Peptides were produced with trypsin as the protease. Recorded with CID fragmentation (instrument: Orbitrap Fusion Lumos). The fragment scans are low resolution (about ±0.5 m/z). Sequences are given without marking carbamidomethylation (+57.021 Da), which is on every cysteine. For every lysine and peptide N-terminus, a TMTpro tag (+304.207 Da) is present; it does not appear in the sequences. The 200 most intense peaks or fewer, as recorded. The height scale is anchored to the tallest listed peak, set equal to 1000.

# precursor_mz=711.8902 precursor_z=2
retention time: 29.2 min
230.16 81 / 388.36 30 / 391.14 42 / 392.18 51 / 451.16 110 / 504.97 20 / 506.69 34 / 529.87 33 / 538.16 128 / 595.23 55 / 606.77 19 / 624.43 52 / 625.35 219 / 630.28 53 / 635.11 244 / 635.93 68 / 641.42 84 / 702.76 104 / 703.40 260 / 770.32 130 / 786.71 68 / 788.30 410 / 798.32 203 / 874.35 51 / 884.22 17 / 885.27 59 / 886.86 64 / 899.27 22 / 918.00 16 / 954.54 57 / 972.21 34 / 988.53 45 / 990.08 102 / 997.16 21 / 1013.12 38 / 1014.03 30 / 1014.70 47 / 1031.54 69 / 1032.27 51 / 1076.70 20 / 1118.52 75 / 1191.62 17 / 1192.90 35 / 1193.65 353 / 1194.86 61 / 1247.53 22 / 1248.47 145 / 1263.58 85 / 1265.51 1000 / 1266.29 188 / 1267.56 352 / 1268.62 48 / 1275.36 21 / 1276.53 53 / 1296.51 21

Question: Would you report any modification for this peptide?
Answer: No modifications to list.

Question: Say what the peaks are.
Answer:
y4	788.30
b3	635.11
y3	625.35
b4	798.32
y4-18 or a4	770.32
y2	538.16
y1	451.16
precursor-18(2+)	702.76
y6	1031.54
b3 13C	635.93
b5	885.27
b1	392.18
b6	972.21
y5-18	899.27

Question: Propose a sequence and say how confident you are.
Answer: SNEYSSK 0.99

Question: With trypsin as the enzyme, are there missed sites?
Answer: No.

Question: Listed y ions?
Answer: y1, y2, y3, y4 and y6.

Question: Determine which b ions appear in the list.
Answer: b1, b3, b4, b5 and b6.

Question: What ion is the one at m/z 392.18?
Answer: m/z 392.18 is identified as b1, representing the first residue (S), charge 1+.